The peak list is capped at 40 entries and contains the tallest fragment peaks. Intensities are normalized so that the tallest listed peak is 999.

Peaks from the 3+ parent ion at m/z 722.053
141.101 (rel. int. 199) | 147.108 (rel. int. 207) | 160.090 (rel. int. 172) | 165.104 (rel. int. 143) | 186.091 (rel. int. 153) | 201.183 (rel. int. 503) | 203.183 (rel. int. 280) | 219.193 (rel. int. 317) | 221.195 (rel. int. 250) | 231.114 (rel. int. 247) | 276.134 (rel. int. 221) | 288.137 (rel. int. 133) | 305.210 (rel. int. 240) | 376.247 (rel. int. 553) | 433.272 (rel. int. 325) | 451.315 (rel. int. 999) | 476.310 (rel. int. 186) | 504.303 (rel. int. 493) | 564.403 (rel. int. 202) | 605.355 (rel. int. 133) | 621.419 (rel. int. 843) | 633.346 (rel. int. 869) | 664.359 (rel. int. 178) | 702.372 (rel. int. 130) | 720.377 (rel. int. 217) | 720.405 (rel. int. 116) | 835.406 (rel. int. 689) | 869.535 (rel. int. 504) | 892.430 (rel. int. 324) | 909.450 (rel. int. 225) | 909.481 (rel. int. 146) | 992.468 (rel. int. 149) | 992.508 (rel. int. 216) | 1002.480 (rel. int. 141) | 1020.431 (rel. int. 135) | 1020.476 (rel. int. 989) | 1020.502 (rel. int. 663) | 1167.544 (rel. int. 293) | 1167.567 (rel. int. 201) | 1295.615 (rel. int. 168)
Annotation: y1 = 451.315 | y2 = 564.403 | y3 = 621.419 | y5 = 869.535 | b1 = 376.247 | b2 = 433.272 | b3 = 504.303 | b4 = 633.346 | b5 = 720.377 | b6 = 835.406 | b7 = 892.430 | b8 = 1020.502 | b9 = 1167.567 | b10 = 1295.615 | b5-H2O = 702.372 | b8-H2O = 1002.480 | a3 = 476.310 | a4 = 605.355 | int QF = 276.134 | whole tag = 305.210
Best match: [iTRAQ8plex]-AGAESDGQFQFTGIK[iTRAQ8plex]
Chance of being right: 99%
PTMs: an iTRAQ 8-plex tag on the N-terminus and an iTRAQ 8-plex tag on K15
Calculated monoisotopic mass: 2163.1422 Da
Matched intensity: 62%
Bonds covered: 13 of 14
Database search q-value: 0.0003
Source protein: ATP synthase F(0) complex subunit k, mitochondrial (Atp5mk, Q78IK2)
Protein positions: 2-16
Protein's organism: Mus musculus
Order not shown by the fragments: F11-T12

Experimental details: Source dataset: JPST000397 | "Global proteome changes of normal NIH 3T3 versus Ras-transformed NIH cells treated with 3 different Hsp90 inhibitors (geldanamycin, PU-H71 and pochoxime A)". Sampled organism(s): Mus musculus. Experimental condition: material: cultured fibroblast cells; time: 24 h treatment; medium: DMEM with 10% fetal bovine serum; mixed in run: normal NIH-3T3 and Ras-transformed NIH-3T3 cells treated with vehicle (DMSO), geldanamycin, PU-H71 or pochoxime A. The sample was digested using trypsin. Instrument = TripleTOF 5600.